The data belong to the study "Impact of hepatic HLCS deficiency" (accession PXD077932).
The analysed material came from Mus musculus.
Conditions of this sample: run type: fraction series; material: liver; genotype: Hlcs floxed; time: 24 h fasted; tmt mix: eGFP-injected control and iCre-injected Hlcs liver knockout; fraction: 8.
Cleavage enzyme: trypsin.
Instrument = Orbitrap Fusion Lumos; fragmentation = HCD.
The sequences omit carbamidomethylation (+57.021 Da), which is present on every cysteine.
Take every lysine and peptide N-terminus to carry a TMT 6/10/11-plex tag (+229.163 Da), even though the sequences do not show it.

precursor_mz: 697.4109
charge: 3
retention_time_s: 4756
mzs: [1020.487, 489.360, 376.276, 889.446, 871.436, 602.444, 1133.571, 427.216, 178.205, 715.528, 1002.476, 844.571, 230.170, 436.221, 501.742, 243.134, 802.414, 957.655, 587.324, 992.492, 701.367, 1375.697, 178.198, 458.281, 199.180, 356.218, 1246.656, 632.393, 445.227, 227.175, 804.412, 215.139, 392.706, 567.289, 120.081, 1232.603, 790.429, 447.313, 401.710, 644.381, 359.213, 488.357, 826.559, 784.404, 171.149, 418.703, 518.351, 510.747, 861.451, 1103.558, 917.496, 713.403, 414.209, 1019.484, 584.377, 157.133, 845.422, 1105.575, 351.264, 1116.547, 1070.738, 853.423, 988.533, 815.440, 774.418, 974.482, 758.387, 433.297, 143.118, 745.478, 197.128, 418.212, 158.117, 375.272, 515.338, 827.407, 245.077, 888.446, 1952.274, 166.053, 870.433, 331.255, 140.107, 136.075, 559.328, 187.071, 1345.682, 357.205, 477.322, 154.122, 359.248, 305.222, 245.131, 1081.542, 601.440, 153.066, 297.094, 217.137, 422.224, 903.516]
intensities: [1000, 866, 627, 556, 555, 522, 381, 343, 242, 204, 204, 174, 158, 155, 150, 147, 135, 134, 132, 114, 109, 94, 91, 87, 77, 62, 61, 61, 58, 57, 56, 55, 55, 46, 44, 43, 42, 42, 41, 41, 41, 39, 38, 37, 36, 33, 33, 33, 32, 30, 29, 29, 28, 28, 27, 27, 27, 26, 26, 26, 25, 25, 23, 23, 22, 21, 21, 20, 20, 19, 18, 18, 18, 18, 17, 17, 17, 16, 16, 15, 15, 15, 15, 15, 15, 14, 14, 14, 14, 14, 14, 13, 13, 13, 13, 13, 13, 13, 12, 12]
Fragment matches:
* 376.276 = y_1 +K
* 489.360 = y_2 +I
* 602.444 = y_3 +I
* 715.528 = y_4 +L
* 844.571 = y_5 +E
* 957.655 = y_6 +L
* 1070.738 = y_7 +I
* 359.213 = b_1 +E
* 458.281 = b_2 +V
* 587.324 = b_3 +E
* 701.367 = b_4 +N
* 802.414 = b_5 +T
* 889.446 = b_6 +S
* 1020.487 = b_7 +M
* 1133.571 = b_8 +I
* 1246.656 = b_9 +L
* 1375.697 = b_10 +E
* 359.248 = y_1-NH3
* 826.559 = y_5-H2O
* 784.404 = b_5-H2O
* 871.436 = b_6-H2O
* 1002.476 = b_7-H2O
* 1116.547 = b_8-NH3
* 559.328 = a_3
* 774.418 = a_5
* 861.451 = a_6
* 992.492 = a_7
* 1105.575 = a_8
* 199.180 = int IL-CO
* 215.139 = int LE-CO
* 217.137 = int MI-CO
* 227.175 = int IL
* 243.134 = int LE
* 245.131 = int MI
* 356.218 = int ILE
* 230.170 = tag ion
Candidate peptides: {"EVENTSMILELIIK": 0.99}
Modifications: only the fixed ones
Molecular formula: C88[13C]8H166N18[15N]2O28S
Calculated monoisotopic mass: 2089.2110 Da
Mass error: -0.1 ppm
Explained intensity: 73%
Bonds covered: 13 of 13
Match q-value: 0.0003
Protein: GTPase IMAP family member 4 (Gimap4, Q99JY3)
Precursor neutral mass: 2089.211 Da
Residues whose order the peaks leave open: none
Apparently also in the isolation window: TIAECLADELINAAK [z=3] - y_2 447.313, b_3 515.338, y_3 518.351, y_4 632.393, b_4 644.381, y_5 745.478, b_5 804.412, b_6 917.496, b_7 988.533, b_8 1103.558, b_9 1232.603, b_10 1345.682